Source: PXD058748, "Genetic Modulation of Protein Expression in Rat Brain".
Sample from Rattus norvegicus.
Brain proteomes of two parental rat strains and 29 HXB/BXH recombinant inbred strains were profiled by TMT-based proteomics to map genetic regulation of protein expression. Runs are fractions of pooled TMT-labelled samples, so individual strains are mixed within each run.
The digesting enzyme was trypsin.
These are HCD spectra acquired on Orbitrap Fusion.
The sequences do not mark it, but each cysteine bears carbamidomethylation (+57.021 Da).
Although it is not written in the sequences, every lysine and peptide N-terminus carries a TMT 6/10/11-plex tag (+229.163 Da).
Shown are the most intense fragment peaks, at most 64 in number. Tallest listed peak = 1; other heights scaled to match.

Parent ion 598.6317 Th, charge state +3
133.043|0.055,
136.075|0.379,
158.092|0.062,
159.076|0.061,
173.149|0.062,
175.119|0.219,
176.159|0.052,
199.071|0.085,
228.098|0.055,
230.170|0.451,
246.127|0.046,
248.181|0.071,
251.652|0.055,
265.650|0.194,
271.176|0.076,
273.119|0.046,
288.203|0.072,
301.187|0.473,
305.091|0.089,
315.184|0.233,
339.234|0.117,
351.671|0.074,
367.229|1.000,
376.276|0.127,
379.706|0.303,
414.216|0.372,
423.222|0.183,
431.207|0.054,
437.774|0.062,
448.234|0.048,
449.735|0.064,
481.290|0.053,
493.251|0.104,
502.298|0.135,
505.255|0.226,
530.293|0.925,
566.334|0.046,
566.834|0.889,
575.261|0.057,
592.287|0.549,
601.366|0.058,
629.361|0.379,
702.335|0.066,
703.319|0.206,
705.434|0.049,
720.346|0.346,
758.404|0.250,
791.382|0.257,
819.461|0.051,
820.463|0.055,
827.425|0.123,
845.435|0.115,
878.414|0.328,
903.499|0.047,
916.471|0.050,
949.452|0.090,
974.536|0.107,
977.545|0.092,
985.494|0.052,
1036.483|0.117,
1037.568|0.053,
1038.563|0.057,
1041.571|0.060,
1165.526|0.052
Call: HYVESASAQSGCLR, high, 99%
Elemental formula: C72[13C]4H121N22[15N]O25S | Error: +0.2 ppm | Share of listed intensity explained: 77% | Bond coverage: 13 of 13 | Protein match: N-terminal EF-hand calcium-binding protein 1 (Necab1, Q9ESB5) | Protein positions: 274-287 | Precursor neutral mass: 1792.873 Da
Ions assigned: immonium C(cam) = 133.043, immonium Y = 136.075, y1-NH3 = 158.092, int. SA = 159.076, y1 = 175.119, cleaved tag = 230.170, b2(2+) = 265.650, y2-NH3 = 271.176, int. QSG = 273.119, y2 = 288.203, int. SGC = 305.091, b3(2+) = 315.184, a1 = 339.234, y6-H2O(2+) = 351.671, b1 = 367.229, b4(2+) = 379.706, b5-H2O(2+) = 414.216, b5(2+) = 423.222, y3-NH3 = 431.207, y3 = 448.234, b6-H2O(2+) = 449.735, b7-H2O(2+) = 493.251, a2 = 502.298, y4 = 505.255, b2 = 530.293, y5-NH3 = 575.261, y5 = 592.287, a3 = 601.366, b3 = 629.361, y6-H2O = 702.335, y6-NH3 = 703.319, y6 = 720.346, b4 = 758.404, y7 = 791.382, b5-H2O = 827.425, b5 = 845.435, y8 = 878.414, b6 = 916.471, y9 = 949.452, b7-H2O = 985.494, y10 = 1036.483, y11 = 1165.526